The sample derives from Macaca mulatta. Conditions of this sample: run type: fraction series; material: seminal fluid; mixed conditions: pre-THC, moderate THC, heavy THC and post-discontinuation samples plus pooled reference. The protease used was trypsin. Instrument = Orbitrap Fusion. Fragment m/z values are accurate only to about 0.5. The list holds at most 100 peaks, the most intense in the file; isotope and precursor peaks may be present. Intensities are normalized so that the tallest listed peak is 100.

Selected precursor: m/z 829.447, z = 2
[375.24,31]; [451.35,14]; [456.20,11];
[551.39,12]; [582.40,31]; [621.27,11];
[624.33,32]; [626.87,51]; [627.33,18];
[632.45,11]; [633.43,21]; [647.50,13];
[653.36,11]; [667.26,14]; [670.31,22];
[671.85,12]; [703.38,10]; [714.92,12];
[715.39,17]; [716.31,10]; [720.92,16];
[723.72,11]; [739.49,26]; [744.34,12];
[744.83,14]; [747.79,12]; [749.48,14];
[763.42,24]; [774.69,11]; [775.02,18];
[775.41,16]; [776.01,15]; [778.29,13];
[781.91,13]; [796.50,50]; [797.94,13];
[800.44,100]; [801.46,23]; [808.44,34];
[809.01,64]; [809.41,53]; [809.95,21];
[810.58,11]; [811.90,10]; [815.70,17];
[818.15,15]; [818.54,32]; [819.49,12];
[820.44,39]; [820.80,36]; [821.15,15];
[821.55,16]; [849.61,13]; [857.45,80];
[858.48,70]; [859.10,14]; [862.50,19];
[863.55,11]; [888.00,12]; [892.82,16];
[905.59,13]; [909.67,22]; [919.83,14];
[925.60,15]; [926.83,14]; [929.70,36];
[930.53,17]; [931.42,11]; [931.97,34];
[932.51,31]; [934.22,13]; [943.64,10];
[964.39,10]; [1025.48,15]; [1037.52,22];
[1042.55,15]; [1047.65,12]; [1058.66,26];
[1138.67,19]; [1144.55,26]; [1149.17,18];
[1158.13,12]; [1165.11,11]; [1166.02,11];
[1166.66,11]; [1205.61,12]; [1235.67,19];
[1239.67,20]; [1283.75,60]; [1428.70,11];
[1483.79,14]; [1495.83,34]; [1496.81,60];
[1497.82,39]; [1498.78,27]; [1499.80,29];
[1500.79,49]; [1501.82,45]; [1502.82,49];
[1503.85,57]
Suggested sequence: (+304.21)-NTLYLQMDSLR
Probability correct: 90%
Runners-up: nothing close
Mods: a TMTpro tag on the N-terminus
Share of listed intensity explained: 16%
Annotation: 1283.75 = b8 | 796.50 = b4 | 820.44 = precursor-H2O++ | 375.24 = y3 | 909.67 = b5 | 1037.52 = b6 | 633.43 = b3 | 1239.67 = y10 | 1138.67 = y9 | 862.50 = y7 | 1025.48 = y8 | 749.48 = y6 | 1483.79 = b10 | 863.55 = y7 iso1 | 621.27 = y5